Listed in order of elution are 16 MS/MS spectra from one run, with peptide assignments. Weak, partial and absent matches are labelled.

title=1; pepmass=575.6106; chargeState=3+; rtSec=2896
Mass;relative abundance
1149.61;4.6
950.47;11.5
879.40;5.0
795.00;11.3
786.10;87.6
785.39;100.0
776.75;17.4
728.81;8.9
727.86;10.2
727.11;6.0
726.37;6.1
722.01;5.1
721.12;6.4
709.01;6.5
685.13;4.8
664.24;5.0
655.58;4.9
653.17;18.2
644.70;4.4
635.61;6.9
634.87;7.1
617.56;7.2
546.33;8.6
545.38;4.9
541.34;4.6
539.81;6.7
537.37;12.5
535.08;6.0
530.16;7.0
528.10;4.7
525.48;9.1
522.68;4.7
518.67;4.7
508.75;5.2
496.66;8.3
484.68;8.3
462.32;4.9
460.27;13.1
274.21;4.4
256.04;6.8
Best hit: DSAFAKAYERGMNKH - 90%
Interpreted peaks: 256.04: b3-H2O; 274.21: b3; 484.68: y12+++; 537.37: y14+++; 617.56: y10++; 653.17: y11++; 664.24: b12++; 726.37: y12++; 776.75: b14-H2O++ or b14-NH3++; 785.39: b14++

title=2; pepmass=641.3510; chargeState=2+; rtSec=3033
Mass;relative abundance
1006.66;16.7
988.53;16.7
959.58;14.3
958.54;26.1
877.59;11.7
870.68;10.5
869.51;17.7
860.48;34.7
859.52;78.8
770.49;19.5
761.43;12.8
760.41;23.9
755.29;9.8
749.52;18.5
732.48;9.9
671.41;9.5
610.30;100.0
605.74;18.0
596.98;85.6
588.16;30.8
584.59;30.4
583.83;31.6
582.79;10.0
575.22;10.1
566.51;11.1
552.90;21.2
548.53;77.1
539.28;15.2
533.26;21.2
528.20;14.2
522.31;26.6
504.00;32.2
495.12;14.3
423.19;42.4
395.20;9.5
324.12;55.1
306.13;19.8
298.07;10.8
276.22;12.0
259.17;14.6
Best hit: DAHVVKVKEWA - 99%
Interpreted peaks: 276.22: y2; 306.13: b3-H2O; 324.12: b3; 395.20: a4; 423.19: b4; 504.00: b9++; 522.31: b5; 533.26: y4; 548.53: y9++; 583.83: y10++; 596.98: b10++; 732.48: b7-NH3; 749.52: b7; 760.41: y6; 761.43: y6 isotope; 859.52: y7; 860.48: y7 isotope; 877.59: b8; 958.54: y8; 959.58: y8 isotope; 988.53: b9-H2O; 1006.66: b9

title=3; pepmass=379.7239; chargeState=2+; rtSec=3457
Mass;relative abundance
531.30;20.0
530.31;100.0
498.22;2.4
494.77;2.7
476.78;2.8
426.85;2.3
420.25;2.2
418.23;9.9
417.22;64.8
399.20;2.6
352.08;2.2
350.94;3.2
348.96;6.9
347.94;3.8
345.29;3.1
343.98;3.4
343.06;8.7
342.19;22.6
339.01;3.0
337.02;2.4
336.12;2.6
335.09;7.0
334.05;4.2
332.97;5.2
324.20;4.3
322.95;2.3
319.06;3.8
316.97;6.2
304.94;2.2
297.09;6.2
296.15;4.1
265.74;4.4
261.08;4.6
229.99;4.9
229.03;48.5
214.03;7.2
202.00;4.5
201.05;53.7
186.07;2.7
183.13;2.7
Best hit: DLIGVNK - 98%
Interpreted peaks: 201.05: a2; 229.03: b2; 261.08: y2; 324.20: b3-H2O; 342.19: b3; 417.22: y4; 418.23: y4 isotope; 498.22: b5; 530.31: y5; 531.30: y5 isotope

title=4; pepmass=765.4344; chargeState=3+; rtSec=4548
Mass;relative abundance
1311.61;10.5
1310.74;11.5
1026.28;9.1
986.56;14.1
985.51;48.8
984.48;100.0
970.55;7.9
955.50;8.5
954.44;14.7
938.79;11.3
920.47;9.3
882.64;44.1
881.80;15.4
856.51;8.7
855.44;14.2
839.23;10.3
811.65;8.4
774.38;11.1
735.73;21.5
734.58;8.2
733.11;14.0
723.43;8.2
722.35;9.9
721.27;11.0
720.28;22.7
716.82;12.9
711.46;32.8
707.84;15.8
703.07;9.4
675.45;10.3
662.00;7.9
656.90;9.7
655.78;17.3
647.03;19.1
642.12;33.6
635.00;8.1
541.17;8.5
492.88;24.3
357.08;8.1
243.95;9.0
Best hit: DQIVKRELATGVPIVYHLDK - 90%
Interpreted peaks: 243.95: b2; 357.08: b3; 492.88: y8++; 647.03: b12-H2O++ or y17+++; 655.78: b12++; 675.45: y5; 716.82: b19+++; 774.38: y6; 920.47: y16++; 984.48: y8; 985.51: y8 isotope; 1026.28: y18++; 1310.74: b12; 1311.61: b12 isotope

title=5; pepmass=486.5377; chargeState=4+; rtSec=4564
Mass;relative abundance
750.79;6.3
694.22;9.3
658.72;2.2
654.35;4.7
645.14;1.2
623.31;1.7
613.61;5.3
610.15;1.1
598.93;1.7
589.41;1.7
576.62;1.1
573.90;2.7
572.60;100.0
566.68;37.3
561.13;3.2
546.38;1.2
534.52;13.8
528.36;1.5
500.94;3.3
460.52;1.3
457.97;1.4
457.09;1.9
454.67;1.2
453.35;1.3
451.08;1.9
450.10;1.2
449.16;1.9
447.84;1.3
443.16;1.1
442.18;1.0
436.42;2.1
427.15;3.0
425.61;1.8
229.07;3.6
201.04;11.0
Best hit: DINTIAASVKKTNRIVTV - 90%
Interpreted peaks: 201.04: a2 or y2-H2O; 229.07: b2; 427.15: b4-NH3; 500.94: y14+++; 534.52: y15+++; 572.60: y16+++; 658.72: y12++; 694.22: y13++; 750.79: y14++

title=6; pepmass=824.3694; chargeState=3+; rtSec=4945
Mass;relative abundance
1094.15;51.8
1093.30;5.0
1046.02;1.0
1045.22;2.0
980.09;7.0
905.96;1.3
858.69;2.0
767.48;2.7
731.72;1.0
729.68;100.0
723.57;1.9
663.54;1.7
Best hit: DGLPMGNAAELC(cam)AEEHSIDRASQ - 60%
Interpreted peaks: 729.68: y20+++; 858.69: y15++; 1093.30: y20++

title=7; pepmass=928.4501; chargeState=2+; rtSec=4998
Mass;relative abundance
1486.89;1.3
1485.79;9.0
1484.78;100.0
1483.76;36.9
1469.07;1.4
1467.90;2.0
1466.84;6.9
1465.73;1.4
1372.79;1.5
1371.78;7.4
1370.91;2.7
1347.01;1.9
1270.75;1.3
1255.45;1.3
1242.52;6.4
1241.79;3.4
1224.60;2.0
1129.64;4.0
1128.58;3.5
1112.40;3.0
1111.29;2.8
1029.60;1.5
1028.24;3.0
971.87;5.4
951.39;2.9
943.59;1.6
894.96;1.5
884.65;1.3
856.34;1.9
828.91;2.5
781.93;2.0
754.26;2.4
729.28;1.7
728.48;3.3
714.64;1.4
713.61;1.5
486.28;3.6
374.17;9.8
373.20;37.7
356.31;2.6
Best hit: DVQKEIDNGEIEIPQE - 90%
Interpreted peaks: 356.31: y3-NH3; 373.20: y3; 374.17: y3 isotope; 486.28: y4; 728.48: y6; 1128.58: b10; 1224.60: b11-NH3; 1241.79: b11; 1465.73: b13-H2O; 1466.84: b13-NH3; 1467.90: b13-NH3 isotope; 1483.76: b13

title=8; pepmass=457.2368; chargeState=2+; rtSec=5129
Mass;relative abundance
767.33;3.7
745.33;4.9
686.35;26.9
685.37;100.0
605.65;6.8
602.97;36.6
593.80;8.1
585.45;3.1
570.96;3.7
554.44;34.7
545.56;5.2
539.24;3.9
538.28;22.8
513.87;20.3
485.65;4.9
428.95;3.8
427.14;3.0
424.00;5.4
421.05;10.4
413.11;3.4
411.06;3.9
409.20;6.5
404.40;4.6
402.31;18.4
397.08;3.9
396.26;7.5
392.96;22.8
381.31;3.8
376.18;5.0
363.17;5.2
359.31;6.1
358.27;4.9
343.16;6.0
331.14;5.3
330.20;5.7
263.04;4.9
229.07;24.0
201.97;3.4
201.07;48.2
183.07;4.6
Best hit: DLFEYVK - 99%
Interpreted peaks: 201.07: a2; 229.07: b2; 343.16: y5++; 358.27: b3-H2O; 376.18: b3; 409.20: y3; 538.28: y4; 539.24: y4 isotope; 685.37: y5; 686.35: y5 isotope; 767.33: b6

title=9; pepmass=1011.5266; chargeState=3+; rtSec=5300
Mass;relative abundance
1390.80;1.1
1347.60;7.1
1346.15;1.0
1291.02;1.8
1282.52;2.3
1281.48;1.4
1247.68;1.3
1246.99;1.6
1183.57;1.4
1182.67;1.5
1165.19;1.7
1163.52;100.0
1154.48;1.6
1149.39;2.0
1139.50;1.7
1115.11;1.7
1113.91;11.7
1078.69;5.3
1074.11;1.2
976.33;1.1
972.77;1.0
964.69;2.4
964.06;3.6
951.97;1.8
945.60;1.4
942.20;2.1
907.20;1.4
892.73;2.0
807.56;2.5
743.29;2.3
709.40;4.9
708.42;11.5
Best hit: DQVAAAISPRNRSLTSTSAVEAVPASISAY - 90%
Interpreted peaks: 708.42: y7; 709.40: y7 isotope; 807.56: y8; 964.06: b19++; 1113.91: b22++; 1163.52: b23++

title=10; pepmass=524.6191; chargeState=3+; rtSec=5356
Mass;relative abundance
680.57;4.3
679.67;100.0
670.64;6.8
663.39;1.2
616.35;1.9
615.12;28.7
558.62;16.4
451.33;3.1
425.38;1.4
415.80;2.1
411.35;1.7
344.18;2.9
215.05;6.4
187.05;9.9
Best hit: DVEIDVAWLKANAK - 90%
Interpreted peaks: 187.05: a2; 215.05: b2; 344.18: b3; 415.80: y7++; 451.33: y8++; 558.62: y10++; 615.12: y11++; 679.67: y12++

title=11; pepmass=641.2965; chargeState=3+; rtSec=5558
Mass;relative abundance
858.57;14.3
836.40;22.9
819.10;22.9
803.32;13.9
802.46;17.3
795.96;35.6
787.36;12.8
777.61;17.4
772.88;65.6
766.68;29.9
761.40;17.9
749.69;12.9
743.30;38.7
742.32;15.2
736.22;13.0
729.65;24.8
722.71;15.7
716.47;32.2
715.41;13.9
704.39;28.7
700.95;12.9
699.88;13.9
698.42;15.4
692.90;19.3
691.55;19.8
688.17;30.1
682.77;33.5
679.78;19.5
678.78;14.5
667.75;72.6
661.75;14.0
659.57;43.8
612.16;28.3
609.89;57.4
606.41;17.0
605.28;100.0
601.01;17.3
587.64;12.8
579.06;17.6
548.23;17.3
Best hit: DDTPEHPVIDVVGFGHMG - 90%
Interpreted peaks: 548.23: y5; 605.28: y6; 606.41: y6 isotope; 609.89: b11++; 659.57: b12++; 682.77: y13++; 688.17: b13++; 704.39: y7; 761.40: b14++; 795.96: y15++; 858.57: b16++

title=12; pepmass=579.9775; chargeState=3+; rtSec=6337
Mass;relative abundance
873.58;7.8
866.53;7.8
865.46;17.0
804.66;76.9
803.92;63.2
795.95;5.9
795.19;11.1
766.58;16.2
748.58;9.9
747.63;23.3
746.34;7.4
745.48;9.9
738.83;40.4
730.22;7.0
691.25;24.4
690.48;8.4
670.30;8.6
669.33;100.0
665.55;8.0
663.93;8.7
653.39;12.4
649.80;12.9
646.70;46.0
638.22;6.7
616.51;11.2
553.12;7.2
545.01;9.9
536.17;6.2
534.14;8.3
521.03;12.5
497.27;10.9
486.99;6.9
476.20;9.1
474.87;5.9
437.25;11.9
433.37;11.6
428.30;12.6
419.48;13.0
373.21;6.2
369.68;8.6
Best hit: DFFRSLVQENEKLL - 99%
Interpreted peaks: 433.37: b7++; 437.25: y7++; 497.27: b8++; 616.51: y5; 653.39: b5; 738.83: y12++; 745.48: y6; 747.63: b12++; 766.58: b6; 795.19: b13-H2O++; 803.92: b13++; 865.46: b7; 866.53: b7 isotope; 873.58: y7

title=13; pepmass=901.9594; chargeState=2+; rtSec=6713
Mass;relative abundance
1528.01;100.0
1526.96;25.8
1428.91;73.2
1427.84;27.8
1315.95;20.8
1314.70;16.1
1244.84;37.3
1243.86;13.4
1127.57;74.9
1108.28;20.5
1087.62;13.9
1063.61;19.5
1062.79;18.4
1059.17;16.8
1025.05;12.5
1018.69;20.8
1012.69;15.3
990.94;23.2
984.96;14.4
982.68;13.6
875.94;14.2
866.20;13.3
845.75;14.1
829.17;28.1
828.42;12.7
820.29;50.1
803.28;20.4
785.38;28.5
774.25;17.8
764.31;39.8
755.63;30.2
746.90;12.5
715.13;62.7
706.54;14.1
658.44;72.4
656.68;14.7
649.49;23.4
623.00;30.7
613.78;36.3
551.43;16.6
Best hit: DVVNTIENTTRALVEE - 45%; SSSLIAPGSTIERQVEE - 20%
Interpreted peaks (first sequence): 764.31: b14++; 828.42: b15++; 1087.62: b10; 1243.86: b11; 1314.70: b12; 1427.84: b13; 1526.96: b14

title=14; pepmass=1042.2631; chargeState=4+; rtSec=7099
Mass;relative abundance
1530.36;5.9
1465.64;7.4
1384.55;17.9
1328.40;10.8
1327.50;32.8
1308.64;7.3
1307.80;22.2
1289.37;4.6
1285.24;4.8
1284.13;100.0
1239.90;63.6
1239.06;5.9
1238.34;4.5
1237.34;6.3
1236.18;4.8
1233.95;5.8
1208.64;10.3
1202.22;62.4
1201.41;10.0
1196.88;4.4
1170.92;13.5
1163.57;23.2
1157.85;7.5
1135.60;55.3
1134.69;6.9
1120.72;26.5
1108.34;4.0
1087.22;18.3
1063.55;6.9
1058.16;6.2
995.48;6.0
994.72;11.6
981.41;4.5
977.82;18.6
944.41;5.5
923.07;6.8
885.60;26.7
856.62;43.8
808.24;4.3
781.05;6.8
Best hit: DMGFLDETAQEYLSPEAPALPWKEVTARVIKAESSSEA - 90%
Interpreted peaks: 856.62: y24+++; 885.60: y25+++; 923.07: y26+++; 994.72: y18++; 1108.34: b10; 1120.72: y31+++ or b30+++; 1135.60: y21++; 1163.57: y32+++; 1170.92: y22++; 1237.34: b11; 1238.34: b11 isotope; 1284.13: y24++; 1307.80: y36+++; 1327.50: y25++

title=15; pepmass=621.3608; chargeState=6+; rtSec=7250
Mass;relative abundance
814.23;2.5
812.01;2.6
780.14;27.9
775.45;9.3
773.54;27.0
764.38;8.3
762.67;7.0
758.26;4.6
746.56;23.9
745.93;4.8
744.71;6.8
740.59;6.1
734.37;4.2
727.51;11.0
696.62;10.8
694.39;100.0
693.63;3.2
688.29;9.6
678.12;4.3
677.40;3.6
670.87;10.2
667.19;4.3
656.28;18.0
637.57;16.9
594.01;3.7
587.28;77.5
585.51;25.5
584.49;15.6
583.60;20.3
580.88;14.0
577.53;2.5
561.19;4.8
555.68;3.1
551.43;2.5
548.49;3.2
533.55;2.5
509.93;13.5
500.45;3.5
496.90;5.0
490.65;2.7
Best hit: DLKFGVDARASLLTGVDTLARAVSVTLGPKGRNVLI - 90%
Interpreted peaks: 561.19: b5; 580.88: b11++; 637.57: b12++; 775.45: b7; 780.14: y23+++

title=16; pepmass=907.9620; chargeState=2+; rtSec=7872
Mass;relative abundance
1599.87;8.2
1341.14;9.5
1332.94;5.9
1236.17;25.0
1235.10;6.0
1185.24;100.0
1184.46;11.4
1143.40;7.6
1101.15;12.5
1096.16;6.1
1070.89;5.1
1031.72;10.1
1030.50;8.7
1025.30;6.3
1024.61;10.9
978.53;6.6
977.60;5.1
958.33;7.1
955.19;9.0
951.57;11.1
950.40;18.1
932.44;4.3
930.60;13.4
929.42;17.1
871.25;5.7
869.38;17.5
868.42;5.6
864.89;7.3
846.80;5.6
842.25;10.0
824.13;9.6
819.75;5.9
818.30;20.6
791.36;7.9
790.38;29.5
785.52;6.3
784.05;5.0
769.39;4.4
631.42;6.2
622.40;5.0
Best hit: DINLSELTPSLNGPFTP - 90%
Interpreted peaks: 785.52: b7; 868.42: b8-H2O; 869.38: b8-NH3; 929.42: y9; 1030.50: y10; 1143.40: y11

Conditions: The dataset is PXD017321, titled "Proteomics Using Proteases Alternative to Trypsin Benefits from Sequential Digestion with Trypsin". Species of origin: Schizosaccharomyces pombe OY26. Sample conditions: strain: oy26; material: whole cell lysate; extract: in-gel digest with AspN. Protease for the digest: Asp-N. Fragmentation by CID; spectra measured on LTQ Orbitrap Elite. Fragment tolerance: 0.5 m/z.